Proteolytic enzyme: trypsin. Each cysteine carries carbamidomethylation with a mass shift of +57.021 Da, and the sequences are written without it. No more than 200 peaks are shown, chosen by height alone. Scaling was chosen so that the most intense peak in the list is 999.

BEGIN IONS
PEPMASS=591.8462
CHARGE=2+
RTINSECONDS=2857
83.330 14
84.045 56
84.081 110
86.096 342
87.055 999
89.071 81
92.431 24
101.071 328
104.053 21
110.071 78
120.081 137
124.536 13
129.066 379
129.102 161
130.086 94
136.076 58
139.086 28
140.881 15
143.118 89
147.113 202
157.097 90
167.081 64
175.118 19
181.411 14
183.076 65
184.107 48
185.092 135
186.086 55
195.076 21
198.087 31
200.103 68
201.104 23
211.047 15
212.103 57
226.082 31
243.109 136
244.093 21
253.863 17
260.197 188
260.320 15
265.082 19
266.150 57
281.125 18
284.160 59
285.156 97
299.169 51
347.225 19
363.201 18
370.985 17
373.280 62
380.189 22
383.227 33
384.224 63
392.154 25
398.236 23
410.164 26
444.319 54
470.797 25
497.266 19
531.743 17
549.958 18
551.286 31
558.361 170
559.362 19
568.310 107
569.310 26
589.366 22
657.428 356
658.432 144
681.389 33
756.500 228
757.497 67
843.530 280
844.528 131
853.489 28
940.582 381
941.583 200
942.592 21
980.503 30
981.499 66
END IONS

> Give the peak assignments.
y1 (147.11), y2 (260.20), y3 (373.28), y4 (444.32), y5 (558.36), y6 (657.43), y7 (756.50), y8 (843.53), y9 (940.58), y9²⁺ (470.80), b2 (129.07), b3 (243.11), y1-H2O (129.10), y1-NH3 (130.09), b3-NH3 (226.08), b5-NH3 (410.16), a2 (101.07), int. PS-CO (157.10), int. PS-H2O (167.08), int. NP-CO (184.11), int. PS (185.09), int. AN (186.09), int. NP (212.10), int. PSV-H2O (266.15), int. PSV (284.16), int. VNA (285.16), int. NAI (299.17), int. PSVV (383.23), int. VVNA (384.22), int. PSVVNA (568.31), imm(K-NH3) (84.08), imm(L/I) (86.10), imm(N) (87.06), y5 13C (559.36), int. PSVVNA 13C (569.31), y6 13C (658.43), y7 13C (757.50), y8 13C (844.53), y9 13C (941.58), y9 13C2 (942.59)

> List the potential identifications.
GANPSVVNAILK, 99%

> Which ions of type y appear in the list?
y1, y2, y3, y4, y5, y6, y7, y8 and y9.

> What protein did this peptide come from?
Aspartyl/glutamyl-tRNA(Asn/Gln) amidotransferase subunit B (gatB, O25372, Helicobacter pylori), residues 459 to 470.

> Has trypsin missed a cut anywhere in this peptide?
None present.

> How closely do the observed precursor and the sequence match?
Calc. m/z 591.8457, error +0.9 ppm.